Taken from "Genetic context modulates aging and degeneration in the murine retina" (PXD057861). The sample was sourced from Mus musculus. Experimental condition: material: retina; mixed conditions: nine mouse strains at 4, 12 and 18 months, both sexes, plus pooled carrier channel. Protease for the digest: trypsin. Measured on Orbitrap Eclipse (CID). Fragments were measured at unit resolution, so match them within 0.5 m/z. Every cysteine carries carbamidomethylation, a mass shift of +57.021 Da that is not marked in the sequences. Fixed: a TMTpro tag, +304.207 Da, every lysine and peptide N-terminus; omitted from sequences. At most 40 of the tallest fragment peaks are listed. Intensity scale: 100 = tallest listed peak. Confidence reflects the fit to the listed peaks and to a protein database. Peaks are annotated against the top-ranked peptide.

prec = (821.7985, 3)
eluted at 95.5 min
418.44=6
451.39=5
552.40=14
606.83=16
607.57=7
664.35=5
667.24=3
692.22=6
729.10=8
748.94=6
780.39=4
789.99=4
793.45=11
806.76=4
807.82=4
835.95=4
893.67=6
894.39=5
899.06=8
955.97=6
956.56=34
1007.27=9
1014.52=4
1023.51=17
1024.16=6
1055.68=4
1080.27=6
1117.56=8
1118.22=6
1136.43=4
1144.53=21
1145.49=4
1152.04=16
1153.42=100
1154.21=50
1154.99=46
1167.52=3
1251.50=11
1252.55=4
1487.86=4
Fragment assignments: 418.44 -> b1, 451.39 -> y1, 552.40 -> y2, 606.83 -> y5 2+, 664.35 -> y6 2+, 667.24 -> y3, 729.10 -> y7 2+, 780.39 -> y4, 793.45 -> b4, 835.95 -> y9 2+, 893.67 -> y10 2+, 894.39 -> b5, 899.06 -> b10 2+, 956.56 -> b11 2+, 1007.27 -> b12 2+, 1014.52 -> y12-H2O 2+, 1023.51 -> y12 2+, 1136.43 -> b7, 1251.50 -> b8, 1252.55 -> b8 13C
Ranked matches:
1. IMEDTIEDKLDTK	99%
Molecular formula: C89[13C]21H186N18[15N]6O35S
Monoisotopic mass: 2462.3760 Da
Share of listed intensity explained: 36%
Bond coverage: 11 of 12
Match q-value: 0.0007
Species: Mus musculus
Precursor neutral mass: 2462.374 Da
Termini: one end was not made by the enzyme
Residues the ladder does not order: M2-E3